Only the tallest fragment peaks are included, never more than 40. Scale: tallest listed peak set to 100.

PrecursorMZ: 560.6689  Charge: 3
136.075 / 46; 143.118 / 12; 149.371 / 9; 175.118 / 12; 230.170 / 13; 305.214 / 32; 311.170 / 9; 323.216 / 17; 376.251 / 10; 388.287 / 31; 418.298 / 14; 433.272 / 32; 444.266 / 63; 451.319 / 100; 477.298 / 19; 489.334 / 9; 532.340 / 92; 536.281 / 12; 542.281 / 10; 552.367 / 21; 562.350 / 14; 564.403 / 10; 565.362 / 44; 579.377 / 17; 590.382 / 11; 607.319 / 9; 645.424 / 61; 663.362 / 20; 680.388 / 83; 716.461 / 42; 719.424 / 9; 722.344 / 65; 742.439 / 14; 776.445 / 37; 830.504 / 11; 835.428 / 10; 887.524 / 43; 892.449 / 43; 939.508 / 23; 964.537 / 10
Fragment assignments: 451.319 y1, 532.340 b2, 680.388 y3, 645.424 b3, 565.362 y2, 887.524 b6, 716.461 b4, 776.445 y4-17, 433.272 b1, 305.214 whole tag, 663.362 y3-17, 830.504 b5, 964.537 y6
Peptide: (+304.21)-QVLANGLDNK(+304.21)
Conf.: 99%
Mods: a TMTpro tag on the N-terminus and a TMTpro tag on K10
Chemical formula: C61[13C]14H128N16[15N]4O22
Mass error: -0.9 ppm
Bonds covered: 9 of 9
Protein match: Small ribosomal subunit protein uS13 (RPS18, P62269)
Position in protein: 97-106
Residues the ladder does not order: none

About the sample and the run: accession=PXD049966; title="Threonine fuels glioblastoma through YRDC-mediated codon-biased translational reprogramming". The sample comes from Homo sapiens. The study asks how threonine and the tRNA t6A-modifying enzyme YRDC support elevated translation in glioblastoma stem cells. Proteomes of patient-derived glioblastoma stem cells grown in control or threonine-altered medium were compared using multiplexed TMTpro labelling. The sample: strain: GSC456; material: glioblastoma stem cells; health: glioblastoma; fraction: 04. Cleavage enzyme: trypsin. Spectra were acquired by HCD fragmentation; the instrument was Orbitrap Fusion Lumos.